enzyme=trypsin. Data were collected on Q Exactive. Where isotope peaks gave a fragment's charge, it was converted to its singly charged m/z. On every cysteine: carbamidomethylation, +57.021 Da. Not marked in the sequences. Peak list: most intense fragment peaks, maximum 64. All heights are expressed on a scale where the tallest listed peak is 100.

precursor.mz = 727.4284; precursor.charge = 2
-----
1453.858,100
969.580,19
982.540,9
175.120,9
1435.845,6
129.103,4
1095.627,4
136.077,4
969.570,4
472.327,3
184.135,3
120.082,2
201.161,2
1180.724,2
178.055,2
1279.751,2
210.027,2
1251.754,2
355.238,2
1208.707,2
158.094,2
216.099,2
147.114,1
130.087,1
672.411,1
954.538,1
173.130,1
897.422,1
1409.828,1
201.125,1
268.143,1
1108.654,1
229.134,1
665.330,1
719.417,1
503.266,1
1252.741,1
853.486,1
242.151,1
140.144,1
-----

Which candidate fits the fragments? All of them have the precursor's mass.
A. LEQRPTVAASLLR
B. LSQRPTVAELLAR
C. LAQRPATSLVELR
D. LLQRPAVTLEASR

The peptide is LSQRPTVAELLAR (B). Matches among the b and y ions: 2 for A, 10 for B, 2 for C and 3 for D.

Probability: 99%
Peak identities:
- y1 +R, 175.120
- y4 +LLA, 472.327
- y6 +AE, 672.411
- y9 +PTV, 969.570
- b2 +LS, 201.125
- b8, 853.486
- b9 +E, 982.540
- b10 +L, 1095.627
- b11 +L, 1208.707
- b12 +A, 1279.751
- y1-NH3, 158.094
- y2-NH3, 229.134
- y10-NH3, 1108.654
- a2, 173.130
- a9, 954.538
- a12, 1251.754
- precursor, 1453.858